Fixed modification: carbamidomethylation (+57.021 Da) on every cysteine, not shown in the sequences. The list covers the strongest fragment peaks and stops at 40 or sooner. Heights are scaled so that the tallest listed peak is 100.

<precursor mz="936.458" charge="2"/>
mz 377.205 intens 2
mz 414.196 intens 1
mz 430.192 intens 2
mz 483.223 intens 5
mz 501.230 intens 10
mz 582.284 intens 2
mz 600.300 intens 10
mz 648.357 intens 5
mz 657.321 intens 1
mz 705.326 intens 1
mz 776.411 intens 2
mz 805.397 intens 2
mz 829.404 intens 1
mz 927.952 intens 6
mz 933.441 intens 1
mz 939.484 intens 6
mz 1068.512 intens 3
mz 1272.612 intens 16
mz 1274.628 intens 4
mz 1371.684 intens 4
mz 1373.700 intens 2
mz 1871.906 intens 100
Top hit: VDQSAVGFEYQGK(hib)TEK - 90%
Elemental formula: C82H126N20O30 | Theoretical neutral mass: 1870.8949 Da | Bonds covered: 10 of 15 | From protein: Src substrate cortactin (Cttn, Q60598) | Location: 132-147 | Precursor neutral mass: 1870.901 Da | Order taken from the database: V1-D2, Q3-S4, G12-K13, T14-K16
Fragment annotation: y3 at 377.205, b4 at 430.192, b5-H2O at 483.223, b5 at 501.230, b6-H2O at 582.284, b6 at 600.300, y5 at 648.357, b7 at 657.321, y6 at 776.411, y14(2+) at 829.404, parent-NH3(2+) at 927.952, b9 at 933.441, y7 at 939.484, y8 at 1068.512, y10 at 1272.612, y11 at 1371.684, parent at 1871.906

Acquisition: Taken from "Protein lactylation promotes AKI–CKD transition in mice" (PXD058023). The specimen is from Mus musculus. Experimental condition: material: kidney. Proteins were subjected to digestion with trypsin. Spectrometer: timsTOF Pro. Fragment m/z values are singly charged equivalents where a charge could be assigned, and as recorded otherwise.